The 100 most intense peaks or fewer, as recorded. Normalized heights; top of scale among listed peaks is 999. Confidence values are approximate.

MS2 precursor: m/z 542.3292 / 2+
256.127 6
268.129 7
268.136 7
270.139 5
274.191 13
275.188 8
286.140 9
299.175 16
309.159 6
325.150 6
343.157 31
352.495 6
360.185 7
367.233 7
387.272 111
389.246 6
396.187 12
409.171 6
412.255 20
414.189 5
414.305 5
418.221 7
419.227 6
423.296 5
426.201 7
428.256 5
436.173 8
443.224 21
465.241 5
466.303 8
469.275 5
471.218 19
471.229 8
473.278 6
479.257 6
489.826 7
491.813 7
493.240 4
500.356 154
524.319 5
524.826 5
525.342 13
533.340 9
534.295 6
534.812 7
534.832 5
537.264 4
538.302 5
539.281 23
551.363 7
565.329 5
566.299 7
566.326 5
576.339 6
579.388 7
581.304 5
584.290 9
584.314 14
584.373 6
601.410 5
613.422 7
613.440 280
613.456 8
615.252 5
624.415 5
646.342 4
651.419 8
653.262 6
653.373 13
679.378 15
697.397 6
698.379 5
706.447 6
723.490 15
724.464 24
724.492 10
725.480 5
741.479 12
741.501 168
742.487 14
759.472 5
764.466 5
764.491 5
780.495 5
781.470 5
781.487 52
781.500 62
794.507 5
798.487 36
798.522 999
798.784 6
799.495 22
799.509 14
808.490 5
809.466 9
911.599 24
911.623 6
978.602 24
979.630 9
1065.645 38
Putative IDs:
1. N(+0.98)GIGQLLLVR (prob. 0.98)
Modified residues: deamidation on N1
Chemical formula: C48H86N14O14
Monoisotopic mass: 1082.6448 Da
Precursor mass error: -0.9 ppm
Share of listed intensity explained: 73%
Backbone bonds with an ion: 7 of 9
Protein match: RHS repeat-associated core domain-containing protein (D1632_15395, A0A3M7L9P9)
Position in protein: 209-218
Taxon: Chryseobacterium nematophagum
Measured neutral mass: 1082.644 Da
Residues whose order the peaks leave open: N1-G2, V9-R10
Fragment matches: 798.522 -> y7; 613.440 -> y5; 741.501 -> y6; 500.356 -> y4; 387.272 -> y3; 781.487 -> y7-NH3; 343.157 -> b4; 911.599 -> y8; 724.464 -> y6-NH3; 443.224 -> a5; 412.255 -> IGQL internal; 471.218 -> b5; 679.378 -> b7-H2O; 584.314 -> b6; 274.191 -> y2; 286.140 -> b3; 566.299 -> b6-H2O; 268.129 -> b3-H2O; 325.150 -> b4-H2O; 697.397 -> b7

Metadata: This one is from Chryseobacterium nematophagum. Sample details: material: culture supernatant (secreted proteins); genotype: wild type; time: overnight culture; extract: TCA precipitation. The peptides result from digestion with trypsin. Instrument used: timsTOF HT.